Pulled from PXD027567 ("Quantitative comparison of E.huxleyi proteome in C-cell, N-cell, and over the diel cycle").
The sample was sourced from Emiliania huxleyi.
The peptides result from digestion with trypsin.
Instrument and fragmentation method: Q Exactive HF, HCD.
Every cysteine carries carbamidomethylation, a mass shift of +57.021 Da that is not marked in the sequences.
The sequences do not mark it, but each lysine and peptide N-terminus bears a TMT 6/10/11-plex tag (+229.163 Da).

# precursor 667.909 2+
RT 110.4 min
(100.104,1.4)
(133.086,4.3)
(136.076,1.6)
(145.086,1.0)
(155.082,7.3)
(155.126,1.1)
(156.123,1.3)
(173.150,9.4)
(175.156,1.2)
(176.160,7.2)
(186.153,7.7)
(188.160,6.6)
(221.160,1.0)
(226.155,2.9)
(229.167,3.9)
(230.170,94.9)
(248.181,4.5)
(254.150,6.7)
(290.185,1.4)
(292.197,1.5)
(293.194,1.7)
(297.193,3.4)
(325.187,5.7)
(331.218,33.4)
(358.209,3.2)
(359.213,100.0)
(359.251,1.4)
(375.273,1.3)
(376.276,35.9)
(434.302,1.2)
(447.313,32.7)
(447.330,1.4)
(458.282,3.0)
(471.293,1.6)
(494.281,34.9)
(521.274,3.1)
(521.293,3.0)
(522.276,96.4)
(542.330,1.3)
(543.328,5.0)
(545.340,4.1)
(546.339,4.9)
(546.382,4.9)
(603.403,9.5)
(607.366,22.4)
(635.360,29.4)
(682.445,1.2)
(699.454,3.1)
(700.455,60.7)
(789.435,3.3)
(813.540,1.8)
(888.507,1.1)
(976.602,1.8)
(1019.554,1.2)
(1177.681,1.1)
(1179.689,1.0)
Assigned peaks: y1 at 376.276 | y2 at 447.313 | y3 at 546.382 | y4 at 603.403 | y5 at 700.455 | y6 at 813.540 | y7 at 976.602 | b1 at 359.213 | b2 at 522.276 | b3 at 635.360 | b5 at 789.435 | b6 at 888.507 | y1-17 at 359.251 | a1 at 331.218 | a2 at 494.281 | a3 at 607.366 | internal PG at 155.082 | internal PGV at 254.150 | internal PGVA at 325.187 | imm Y at 136.076 | whole tag at 230.170
Putative peptide: EYIPGVAK
Probability: 0.99
Modifications: only the fixed ones; Calculated monoisotopic mass: 1333.8011 Da; Bond coverage: 7 of 7; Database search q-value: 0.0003; Observed mass: 1333.803 Da; Order not shown by the fragments: none